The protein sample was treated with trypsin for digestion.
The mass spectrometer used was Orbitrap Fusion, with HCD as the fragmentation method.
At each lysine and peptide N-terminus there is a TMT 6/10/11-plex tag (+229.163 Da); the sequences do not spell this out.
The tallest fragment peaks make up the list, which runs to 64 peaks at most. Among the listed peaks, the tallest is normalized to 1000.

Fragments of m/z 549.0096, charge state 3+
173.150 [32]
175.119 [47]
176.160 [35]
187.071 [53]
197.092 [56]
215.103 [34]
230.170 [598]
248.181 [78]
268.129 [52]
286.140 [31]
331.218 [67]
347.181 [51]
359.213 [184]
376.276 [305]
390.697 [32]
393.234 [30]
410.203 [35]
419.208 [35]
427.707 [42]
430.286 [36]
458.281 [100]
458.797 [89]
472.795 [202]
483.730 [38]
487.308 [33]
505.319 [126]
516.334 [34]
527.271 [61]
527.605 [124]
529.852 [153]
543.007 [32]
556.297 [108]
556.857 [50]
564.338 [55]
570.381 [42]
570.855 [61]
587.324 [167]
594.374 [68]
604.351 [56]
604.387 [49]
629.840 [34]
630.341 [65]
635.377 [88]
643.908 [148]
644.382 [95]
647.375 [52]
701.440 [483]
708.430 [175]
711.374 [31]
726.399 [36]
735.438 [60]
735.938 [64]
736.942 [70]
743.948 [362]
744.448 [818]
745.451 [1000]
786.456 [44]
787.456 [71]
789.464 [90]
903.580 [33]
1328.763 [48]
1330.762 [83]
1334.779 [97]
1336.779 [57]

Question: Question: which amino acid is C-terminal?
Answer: K, lysine.

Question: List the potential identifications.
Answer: EVEKPVEK 99%

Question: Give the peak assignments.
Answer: {"376.28": "y(1)", "505.32": "y(2)", "604.39": "y(3)", "701.44": "y(4)", "529.85": "y(5)(2+)", "594.37": "y(6)(2+)", "643.91": "y(7)(2+)", "359.21": "b(1)", "458.28": "b(2)", "587.32": "b(3)", "472.80": "b(4)(2+)", "570.86": "b(6)(2+)", "635.38": "b(7)(2+)", "487.31": "y(2)-18", "331.22": "a(1)", "430.29": "a(2)", "543.01": "parent-18(3+)", "230.17": "intact tag"}

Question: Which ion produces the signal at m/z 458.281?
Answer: The ion observed at m/z 458.281 is b(2). It represents the first 2 residues (EV), charge 1+.